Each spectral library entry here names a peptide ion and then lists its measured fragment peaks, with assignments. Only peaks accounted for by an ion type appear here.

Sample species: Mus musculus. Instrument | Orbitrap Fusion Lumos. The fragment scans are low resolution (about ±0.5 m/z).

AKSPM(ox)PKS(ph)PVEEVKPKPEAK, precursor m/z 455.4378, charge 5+
129.08  100 = y1-H2O+;
147.15  7 = y1+;
183.14  5 = b2-NH3+;
200.17  11 = b2+;
218.13  19 = y2+;
266.18  8 = b5++;
269.20  4 = b3-H2O+;
287.18  5 = b3+;
329.21  3 = y3-H2O+;
384.22  7 = b4+;
426.23  5 = y4-H2O+;
444.18  34 = y4+;
445.19  7 = y4+ iso1;
572.34  4 = y5+;
627.36  3 = y11++;
669.40  21 = y6+;
670.36  7 = y6+ iso1;
797.55  4 = y7+
Assignment confidence: high, 90%
Other candidates: AKS(ph)PM(ox)PKSPVEEVKPKPEAK (very low, 5%)

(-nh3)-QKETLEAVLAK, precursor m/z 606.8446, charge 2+
129.14  100 = y1-H2O+;
147.04  57 = y1+;
201.12  20 = y2-NH3+;
218.19  29 = y2+;
223.11  22 = b2-NH3+;
240.19  62 = b2+;
331.24  42 = y3+;
341.25  15 = a3+;
351.25  33 = b3-H2O+;
369.14  31 = b3+;
430.38  17 = y4+;
452.18  15 = b4-H2O+;
470.24  23 = b4+;
501.19  24 = y5+;
630.38  41 = y6+;
743.56  16 = y7+;
783.35  14 = b7+;
844.41  29 = y8+
Assignment confidence: very high, 99%

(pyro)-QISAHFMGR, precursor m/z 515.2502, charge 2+
157.16  18 = y1-H2O+;
158.09  21 = y1-NH3+;
175.14  54 = y1+;
197.14  35 = a2+;
215.14  18 = y2-NH3+;
232.18  27 = y2+;
312.22  25 = b3+;
324.27  76 = y5++;
345.20  12 = y3-H2O+;
363.15  42 = y3+;
403.23  15 = y7++;
510.23  100 = y4+;
511.15  28 = y4+ iso1;
520.28  20 = b5+;
647.31  46 = y5+;
718.27  14 = y6+;
805.34  13 = y7+
Assignment confidence: very high, 99%

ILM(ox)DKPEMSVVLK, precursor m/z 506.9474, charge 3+
129.18  100 = y1-H2O+;
147.12  93 = y1+;
180.12  39 = y3++;
199.13  99 = a2+;
227.15  38 = b2+;
242.20  15 = y2-H2O+;
260.24  61 = y2+;
359.17  40 = y3+;
452.02  16 = y8++;
458.28  19 = y4+;
515.96  18 = y9++;
545.32  18 = y5+;
647.11  24 = y11++;
676.38  12 = y6+;
703.46  15 = y12++;
902.49  66 = y8+;
903.50  39 = y8+ iso1
Assignment confidence: very high, 99%

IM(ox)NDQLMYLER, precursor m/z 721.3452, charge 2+
136.12  56 = immonium Y;
157.11  20 = y1-H2O+;
158.08  28 = y1-NH3+;
175.13  78 = y1+;
261.09  31 = b2+;
304.22  26 = y2+;
358.17  27 = b3-NH3+;
490.06  17 = b4+;
534.55  18 = y8++;
580.30  58 = y4+;
711.35  83 = y5+;
824.37  60 = y6+;
825.42  21 = y6+ iso1;
935.46  44 = y7-NH3+;
952.56  62 = y7+;
953.51  39 = y7+ iso1;
1067.52  39 = y8+;
1068.44  22 = y8+ iso1;
1181.57  100 = y9+;
1182.55  60 = y9+ iso1
Assignment confidence: very high, 99%

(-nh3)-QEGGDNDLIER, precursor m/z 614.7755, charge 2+
158.11  10 = y1-NH3+;
175.12  100 = y1+;
213.11  27 = a2+;
223.10  9 = b2-H2O+;
241.13  37 = b2+;
270.10  18 = a3+;
280.13  10 = b3-H2O+;
286.15  16 = y2-H2O+;
287.12  21 = y2-NH3+;
298.12  27 = b3+;
304.18  92 = y2+;
327.13  16 = a4+;
337.05  10 = b4-H2O+;
355.13  15 = b4+;
417.18  87 = y3+;
418.26  20 = y3+ iso1;
442.16  25 = a5+;
452.15  12 = b5-H2O+;
470.16  21 = b5+;
530.28  70 = y4+;
531.35  14 = y4+ iso1;
645.33  34 = y5+;
699.11  18 = b7+;
759.33  41 = y6+;
760.24  19 = y6+ iso1;
857.34  11 = y7-NH3+;
874.36  18 = y7+;
931.35  11 = y8+
Assignment confidence: very high, 99%